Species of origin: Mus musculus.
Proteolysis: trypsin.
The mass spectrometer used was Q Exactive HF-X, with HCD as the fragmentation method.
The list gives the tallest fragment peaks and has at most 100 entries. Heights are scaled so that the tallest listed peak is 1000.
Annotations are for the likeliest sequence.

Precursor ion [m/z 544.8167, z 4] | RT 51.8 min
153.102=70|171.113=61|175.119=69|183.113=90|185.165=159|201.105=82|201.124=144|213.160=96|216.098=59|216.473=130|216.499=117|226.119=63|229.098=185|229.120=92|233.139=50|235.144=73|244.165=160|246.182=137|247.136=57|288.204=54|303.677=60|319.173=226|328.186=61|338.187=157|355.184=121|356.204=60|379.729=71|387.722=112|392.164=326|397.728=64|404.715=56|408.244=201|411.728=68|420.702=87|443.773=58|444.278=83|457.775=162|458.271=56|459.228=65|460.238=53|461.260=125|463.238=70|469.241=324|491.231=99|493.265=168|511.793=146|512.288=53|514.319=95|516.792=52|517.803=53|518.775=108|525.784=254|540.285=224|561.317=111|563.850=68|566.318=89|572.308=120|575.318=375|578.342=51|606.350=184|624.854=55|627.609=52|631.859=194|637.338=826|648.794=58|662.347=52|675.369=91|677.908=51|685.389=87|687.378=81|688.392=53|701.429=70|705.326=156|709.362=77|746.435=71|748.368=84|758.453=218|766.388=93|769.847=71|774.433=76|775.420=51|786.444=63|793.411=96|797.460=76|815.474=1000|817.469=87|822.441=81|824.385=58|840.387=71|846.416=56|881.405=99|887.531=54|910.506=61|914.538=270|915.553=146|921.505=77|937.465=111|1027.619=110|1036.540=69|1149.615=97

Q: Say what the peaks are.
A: 244.165 = y2 +PK, 701.429 = y6, 758.453 = y7 +G, 379.729 = y7^2+, 815.474 = y8 +G, 408.244 = y8^2+, 914.538 = y9 +V, 457.775 = y9^2+, 1027.619 = y10 +L, 514.319 = y10^2+, 563.850 = y11^2+ +V, 677.908 = y13^2+ +DI, 746.435 = y14^2+ +H, 578.342 = y16^3+ +QI, 688.392 = y19^3+ +DKS, 229.120 = b2 +LD, 572.308 = b5 +KSQ, 685.389 = b6 +I, 822.441 = b7 +H, 411.728 = b7^2+, 937.465 = b8 +D, 469.241 = b8^2+, 525.784 = b9^2+ +I, 1149.615 = b10 +V, 575.318 = b10^2+, 631.859 = b11^2+ +L, 910.506 = b17^2+, 797.460 = y8-H2O, 460.238 = b8-H2O^2+, 566.318 = b10-H2O^2+, 201.124 = a2, 185.165 = int. IV-CO, 213.160 = int. IV, 216.098 = int. SQ, 328.186 = int. DIV, 458.271 = int. STRI

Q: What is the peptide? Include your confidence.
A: LDKSQIHDIVLVGGSTRIPK, 0.99

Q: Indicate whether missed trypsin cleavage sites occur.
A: 2, after K3 and R17.

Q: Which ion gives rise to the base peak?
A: m/z 815.474: y8, the last 8 residues (GGSTRIPK), charge 1+.